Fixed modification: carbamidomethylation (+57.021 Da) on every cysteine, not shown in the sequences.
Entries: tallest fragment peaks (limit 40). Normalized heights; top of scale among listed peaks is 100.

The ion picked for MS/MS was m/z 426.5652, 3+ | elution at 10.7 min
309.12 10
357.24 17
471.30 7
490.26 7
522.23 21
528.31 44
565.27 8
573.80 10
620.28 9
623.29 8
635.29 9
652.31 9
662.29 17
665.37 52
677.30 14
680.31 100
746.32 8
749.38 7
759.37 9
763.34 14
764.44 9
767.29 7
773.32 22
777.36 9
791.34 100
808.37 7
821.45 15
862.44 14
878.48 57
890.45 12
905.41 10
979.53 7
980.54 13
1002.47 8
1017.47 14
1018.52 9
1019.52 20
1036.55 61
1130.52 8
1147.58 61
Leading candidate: LQGTGGVHGNPLK [99%]
Mods: none | Molecular formula: C55H92N18O17 | Backbone bonds with an ion: 10 of 12 | Measured neutral mass: 1276.674 Da
Annotation: y3 = 357.24, y4 = 471.30, y10²⁺ = 490.26, y5 = 528.31, y12-H2O²⁺ = 573.80, y6 = 665.37, y7 = 764.44, y8 = 821.45, y9 = 878.48, y10 = 979.53, b11 = 1018.52, y11-NH3 = 1019.52, y11 = 1036.55, y12-NH3 = 1147.58

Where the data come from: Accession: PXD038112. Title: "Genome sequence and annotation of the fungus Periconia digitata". Sample: Periconia digitata. Experimental condition: strain: Y3 (CNCM I-4278); material: mycelium. Digestion was done with trypsin. Data were collected on timsTOF Pro.